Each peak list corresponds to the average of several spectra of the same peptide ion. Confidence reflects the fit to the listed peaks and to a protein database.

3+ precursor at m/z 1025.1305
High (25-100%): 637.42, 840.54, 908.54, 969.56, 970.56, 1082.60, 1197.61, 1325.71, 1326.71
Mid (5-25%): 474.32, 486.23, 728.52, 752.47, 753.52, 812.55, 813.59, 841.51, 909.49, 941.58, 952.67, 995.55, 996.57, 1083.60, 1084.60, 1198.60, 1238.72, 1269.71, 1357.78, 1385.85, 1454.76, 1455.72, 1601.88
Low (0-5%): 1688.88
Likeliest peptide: DRAQAQGLEPN[Deamidated]GFSFEGADSSGVDYALDR
How sure: 65%
Other contenders: DRAQAQ[Deamidated]GLEPNGFSFEGADSSGVDYALDR, probability 15%; DRAQ[Deamidated]AQGLEPNGFSFEGADSSGVDYALDR, probability 15%
Positional isomers that this scan does not fully resolve.
Annotated peaks under the best match:
* 474.32 = y4
* 637.42 = y5
* 752.47 = y6
* 753.52 = y6 iso1
* 812.55 = a8
* 840.54 = b8
* 841.51 = b8 iso1
* 908.54 = y8
* 909.49 = y8 iso1
* 941.58 = a9
* 952.67 = b9-NH3
* 969.56 = b9
* 970.56 = b9 iso1
* 995.55 = y9
* 1082.60 = y10
* 1197.61 = y11
* 1198.60 = y11 iso1
* 1238.72 = b12
* 1325.71 = y13
* 1326.71 = y13 iso1
* 1385.85 = b13
* 1454.76 = y14
* 1455.72 = y14 iso1
* 1688.88 = y16

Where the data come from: Organism: Zea mays. Ion dissociation was performed by HCD. The fragment scans are low resolution (about ±0.5 m/z).